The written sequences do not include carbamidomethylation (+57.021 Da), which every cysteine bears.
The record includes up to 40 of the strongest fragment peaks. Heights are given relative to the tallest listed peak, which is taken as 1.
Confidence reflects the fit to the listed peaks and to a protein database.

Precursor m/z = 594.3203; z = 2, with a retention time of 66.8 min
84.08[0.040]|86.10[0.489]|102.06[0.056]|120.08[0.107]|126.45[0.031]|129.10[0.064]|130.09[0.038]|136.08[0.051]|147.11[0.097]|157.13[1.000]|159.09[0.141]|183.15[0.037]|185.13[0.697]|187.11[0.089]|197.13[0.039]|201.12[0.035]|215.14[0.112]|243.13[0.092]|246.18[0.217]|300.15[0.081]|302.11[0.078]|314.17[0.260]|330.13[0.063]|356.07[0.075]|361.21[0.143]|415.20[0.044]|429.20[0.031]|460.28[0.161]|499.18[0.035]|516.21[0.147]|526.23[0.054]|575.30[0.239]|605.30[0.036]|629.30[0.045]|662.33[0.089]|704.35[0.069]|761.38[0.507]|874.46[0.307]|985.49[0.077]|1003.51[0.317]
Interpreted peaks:
mz,ion
84.08,imm(K-NH3)
86.10,imm(L/I)
102.06,imm(E)
129.10,y1-H2O
130.09,y1-NH3
147.11,y1
157.13,a2
159.09,imm(W)
185.13,b2
215.14,internal LE-CO
243.13,internal LE
246.18,y2
302.11,internal WD
314.17,b3
330.13,internal DVD
361.21,y3
415.20,internal LWD
460.28,y4
516.21,internal WDVD
575.30,y5
761.38,y6
874.46,y7
1003.51,y8
Best match: ALELWDVDVK (confidence 0.99)
Modifications: none; Molecular formula: C55H86N12O17; Error: +2.2 ppm; Share of listed intensity explained: 84%; Bonds covered: 8 of 9; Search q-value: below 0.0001; Protein match: Large ribosomal subunit protein uL4m (SMACR_07045, A0A8S9A1H0); Location: 288-297; Taxon: Sordaria macrospora; Measured neutral mass: 1186.626 Da; Residues the ladder does not order: A1-L2

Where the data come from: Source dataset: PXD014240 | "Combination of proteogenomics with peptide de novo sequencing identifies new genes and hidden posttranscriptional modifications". Sample origin: Sordaria macrospora. The sample: strain: R19027 (wild type); genotype: wild type; genome: PRJNA391581; material: mycelium; time: 7 days; medium: BMM liquid medium; method: trypsin digestion, pH 8. For digestion, trypsin was used.